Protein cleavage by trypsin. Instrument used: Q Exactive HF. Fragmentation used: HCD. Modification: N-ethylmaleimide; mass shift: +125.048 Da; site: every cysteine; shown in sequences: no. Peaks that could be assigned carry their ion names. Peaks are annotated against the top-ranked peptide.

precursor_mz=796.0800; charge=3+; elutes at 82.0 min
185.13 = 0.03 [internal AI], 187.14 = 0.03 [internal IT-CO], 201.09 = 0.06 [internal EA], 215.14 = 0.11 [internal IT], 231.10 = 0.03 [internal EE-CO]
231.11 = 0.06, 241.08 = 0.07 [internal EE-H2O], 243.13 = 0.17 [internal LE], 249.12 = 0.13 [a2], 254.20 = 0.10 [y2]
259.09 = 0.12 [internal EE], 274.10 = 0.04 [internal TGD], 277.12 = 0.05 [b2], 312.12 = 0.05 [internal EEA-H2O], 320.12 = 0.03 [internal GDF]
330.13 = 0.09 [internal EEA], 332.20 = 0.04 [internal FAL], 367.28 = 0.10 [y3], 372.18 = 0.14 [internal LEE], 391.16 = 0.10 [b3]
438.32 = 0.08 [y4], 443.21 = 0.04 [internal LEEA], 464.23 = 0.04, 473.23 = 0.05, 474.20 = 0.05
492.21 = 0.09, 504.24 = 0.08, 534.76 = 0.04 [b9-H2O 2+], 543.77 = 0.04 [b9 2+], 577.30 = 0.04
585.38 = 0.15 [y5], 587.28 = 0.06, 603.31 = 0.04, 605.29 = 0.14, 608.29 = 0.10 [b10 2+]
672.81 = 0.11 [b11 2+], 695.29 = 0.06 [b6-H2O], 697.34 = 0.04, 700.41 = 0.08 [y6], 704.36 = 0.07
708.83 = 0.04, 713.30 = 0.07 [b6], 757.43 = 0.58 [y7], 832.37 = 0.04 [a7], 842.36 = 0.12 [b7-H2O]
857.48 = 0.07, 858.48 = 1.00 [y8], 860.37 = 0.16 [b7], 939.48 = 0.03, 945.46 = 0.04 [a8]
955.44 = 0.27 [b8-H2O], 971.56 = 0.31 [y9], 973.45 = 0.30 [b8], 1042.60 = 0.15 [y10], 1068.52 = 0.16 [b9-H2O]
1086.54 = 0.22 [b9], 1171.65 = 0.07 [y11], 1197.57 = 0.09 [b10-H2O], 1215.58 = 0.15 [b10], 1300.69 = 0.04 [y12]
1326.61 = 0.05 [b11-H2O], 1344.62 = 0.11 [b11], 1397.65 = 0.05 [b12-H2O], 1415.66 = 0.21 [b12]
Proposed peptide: EFNGQHFILEEAITGDFALVK[Label:13C(6)15N(2)]
Estimated confidence: firm
Close rivals: nothing close
Modified residues: a heavy SILAC label on K21
Chemical formula: C104[13C]6H164N24[15N]2O33
Error: +3.6 ppm
Cleavages seen: 16 of 20
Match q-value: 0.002
Precursor neutral mass: 2385.218 Da
Order taken from the database: E1-F2, G4-H6, V20-K21